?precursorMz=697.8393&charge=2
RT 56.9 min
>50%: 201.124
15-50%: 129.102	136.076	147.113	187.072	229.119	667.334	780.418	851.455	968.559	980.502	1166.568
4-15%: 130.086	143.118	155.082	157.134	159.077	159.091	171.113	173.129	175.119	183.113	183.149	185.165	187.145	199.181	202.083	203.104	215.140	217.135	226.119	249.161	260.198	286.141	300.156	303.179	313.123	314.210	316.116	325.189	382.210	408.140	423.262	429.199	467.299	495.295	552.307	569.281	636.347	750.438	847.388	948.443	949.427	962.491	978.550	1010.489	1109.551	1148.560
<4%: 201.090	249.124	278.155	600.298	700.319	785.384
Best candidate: DLGEEALN(+0.98)EYLK
Estimated confidence: very strong, 99%
Other candidates: nothing close
Modified residues: deamidation on N8; Precursor error: +2.0 ppm
Assigned peaks:
129.102 → y_1-H2O
130.086 → y_1-NH3
136.076 → Imm-Y
143.118 → LG-CO internal
147.113 → y_1
159.077 → GE-CO internal
171.113 → LG internal
187.072 → GE internal
201.090 → EA internal
201.124 → a_2
229.119 → b_2
260.198 → y_2
286.141 → b_3
300.156 → LGE internal
316.116 → GEE internal
408.140 → N(+0.98)EY internal
423.262 → y_3
429.199 → LGEE internal
552.307 → y_4
667.334 → y_5
780.418 → y_6
851.455 → y_7
962.491 → y_8-H2O
980.502 → y_8
1109.551 → y_9
1148.560 → y_10-H2O
1166.568 → y_10

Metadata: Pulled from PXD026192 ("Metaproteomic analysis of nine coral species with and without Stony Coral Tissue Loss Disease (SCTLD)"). Sample conditions: organism: Pseudodiploria clivosa; material: coral nubbin (tissue with skeleton). Digested with trypsin. Instrument | Orbitrap Fusion Lumos.